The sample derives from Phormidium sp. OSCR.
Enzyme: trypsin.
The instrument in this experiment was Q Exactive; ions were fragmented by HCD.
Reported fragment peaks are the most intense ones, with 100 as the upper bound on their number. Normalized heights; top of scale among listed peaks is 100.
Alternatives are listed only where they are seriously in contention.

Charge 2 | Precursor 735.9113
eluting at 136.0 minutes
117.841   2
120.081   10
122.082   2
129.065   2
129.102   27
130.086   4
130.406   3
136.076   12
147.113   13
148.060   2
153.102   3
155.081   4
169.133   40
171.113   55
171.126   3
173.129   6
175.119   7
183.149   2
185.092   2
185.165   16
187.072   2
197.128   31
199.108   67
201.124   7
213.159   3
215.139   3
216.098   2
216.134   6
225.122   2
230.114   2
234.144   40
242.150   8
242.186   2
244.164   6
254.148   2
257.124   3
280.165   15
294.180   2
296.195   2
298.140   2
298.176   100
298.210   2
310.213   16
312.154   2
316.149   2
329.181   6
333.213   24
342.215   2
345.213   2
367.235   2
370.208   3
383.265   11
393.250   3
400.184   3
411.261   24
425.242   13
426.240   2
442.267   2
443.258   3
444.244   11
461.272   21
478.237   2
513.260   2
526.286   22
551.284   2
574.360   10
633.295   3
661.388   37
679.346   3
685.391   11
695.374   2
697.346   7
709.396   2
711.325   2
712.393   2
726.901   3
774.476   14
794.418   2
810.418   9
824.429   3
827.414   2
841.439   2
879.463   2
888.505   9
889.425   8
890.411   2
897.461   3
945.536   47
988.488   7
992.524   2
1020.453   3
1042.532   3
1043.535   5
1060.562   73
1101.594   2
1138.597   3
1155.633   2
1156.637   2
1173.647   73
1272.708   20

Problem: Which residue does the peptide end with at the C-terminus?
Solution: The residue is lysine (K).

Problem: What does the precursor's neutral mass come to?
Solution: Multiplying (m/z − 1.00728) by 2 gives a neutral mass of 1469.808 Da.

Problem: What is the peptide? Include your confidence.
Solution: TPVLDGNISLQVSK
Confidence in the match: 0.99
Not ruled out: none close

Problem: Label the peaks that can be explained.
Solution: 129.102: y1-H2O; 130.086: y1-NH3; 147.113: y1; 169.133: int(PV-CO); 171.113: a2; 173.129: int(IS-CO); 185.165: int(VL-CO); 197.128: int(PV); 199.108: b2; 201.124: int(IS); 213.159: int(VL); 216.134: y2-H2O; 234.144: y2; 242.150: int(LQ); 280.165: b3-H2O; 298.176: b3; 310.213: int(PVL); 329.181: int(SLQ); 333.213: y3; 383.265: a4; 393.250: b4-H2O; 400.184: int(LDGN); 411.261: b4; 425.242: int(PVLD); 442.267: int(ISLQ); 443.258: y4-H2O; 444.244: y4-NH3; 461.272: y4; 526.286: b5; 574.360: y5; 661.388: y6; 679.346: b7-H2O; 685.391: y13(2+); 697.346: b7; 726.901: precursor-H2O(2+); 774.476: y7; 879.463: b9-H2O; 888.505: y8; 897.461: b9; 945.536: y9; 1043.535: y10-NH3; 1060.562: y10; 1155.633: y11-H2O; 1156.637: y11-H2O+i; 1173.647: y11; 1272.708: y12

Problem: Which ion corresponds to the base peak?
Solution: At m/z 298.176: b3, corresponding to the first 3 residues (TPV), charge 1+.